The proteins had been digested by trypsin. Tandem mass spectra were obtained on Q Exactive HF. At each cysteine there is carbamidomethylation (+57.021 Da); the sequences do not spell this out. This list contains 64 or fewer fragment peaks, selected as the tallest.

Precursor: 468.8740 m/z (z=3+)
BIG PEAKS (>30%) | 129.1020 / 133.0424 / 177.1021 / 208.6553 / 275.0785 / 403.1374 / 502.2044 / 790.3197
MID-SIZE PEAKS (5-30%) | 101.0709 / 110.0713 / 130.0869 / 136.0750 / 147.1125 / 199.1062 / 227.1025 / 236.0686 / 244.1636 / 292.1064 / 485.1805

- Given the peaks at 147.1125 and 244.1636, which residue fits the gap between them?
  The interval measures 97.0511 and matches proline (P), residue mass 97.0528.

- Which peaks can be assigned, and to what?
  147.1125 -> y1 +K, 244.1636 -> y2 +P, 790.3197 -> y6, 275.0785 -> b2 +CN, 403.1374 -> b3 +Q, 502.2044 -> b4 +V, 129.1020 -> y1-H2O, 130.0869 -> y1-NH3, 485.1805 -> b4-NH3, 133.0424 -> a1, 199.1062 -> int PE-CO, 227.1025 -> int PE, 101.0709 -> imm(Q)

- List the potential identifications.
  CNQVLPECCPK
Chance of being right: 0.99

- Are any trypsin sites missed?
  Missed cleavages: none.

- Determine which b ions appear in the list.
  b2, b3 and b4.

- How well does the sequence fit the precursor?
  By calculation the m/z is 468.8738, which means an error of +0.4 ppm.